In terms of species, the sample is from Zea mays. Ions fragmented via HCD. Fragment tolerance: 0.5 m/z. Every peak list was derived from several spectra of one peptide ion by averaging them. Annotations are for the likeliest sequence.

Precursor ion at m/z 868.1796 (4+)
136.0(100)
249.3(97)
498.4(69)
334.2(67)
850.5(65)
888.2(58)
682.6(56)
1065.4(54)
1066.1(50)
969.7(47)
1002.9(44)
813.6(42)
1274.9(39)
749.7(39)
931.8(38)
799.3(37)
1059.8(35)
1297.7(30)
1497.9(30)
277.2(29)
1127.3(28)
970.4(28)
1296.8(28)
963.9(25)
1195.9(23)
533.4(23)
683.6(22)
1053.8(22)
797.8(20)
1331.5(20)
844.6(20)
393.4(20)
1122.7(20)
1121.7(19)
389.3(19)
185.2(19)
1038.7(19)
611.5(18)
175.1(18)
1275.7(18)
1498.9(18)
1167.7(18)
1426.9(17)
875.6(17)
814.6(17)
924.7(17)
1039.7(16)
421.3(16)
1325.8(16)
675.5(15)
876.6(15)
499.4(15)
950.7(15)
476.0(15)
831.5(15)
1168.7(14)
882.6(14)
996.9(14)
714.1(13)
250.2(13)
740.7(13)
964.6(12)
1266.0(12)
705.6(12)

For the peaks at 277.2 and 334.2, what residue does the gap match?
Gap: 57.0 | Match: glycine (G) | Residue mass: 57.0

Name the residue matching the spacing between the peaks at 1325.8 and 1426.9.
Difference 101.1, in line with threonine (T) (residue mass 101.0).

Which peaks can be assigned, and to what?
175.1 → y1
498.4 → y4
611.5 → y5
682.6 → y6
813.6 → y7
950.7 → y8
476.0 → y8++
1121.7 → y10
1325.8 → y12
1426.9 → y13
714.1 → y13++
1497.9 → y14
749.7 → y14++
799.3 → y15++
924.7 → y17++
1053.8 → y19++
1127.3 → y20++
1195.9 → y21++
797.8 → y21+++
831.5 → y22+++
1274.9 → y23++
850.5 → y23+++
1331.5 → y24++
888.2 → y24+++
931.8 → y25+++
969.7 → y26+++
1002.9 → y27+++
1065.4 → y29+++
277.2 → b2
334.2 → b3
249.3 → a2
499.4 → y4 iso1
683.6 → y6 iso1
814.6 → y7 iso1
1498.9 → y14 iso1

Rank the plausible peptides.
YLGMVNMIGTHFEENHVATGFGNHMAIPILR [0.99]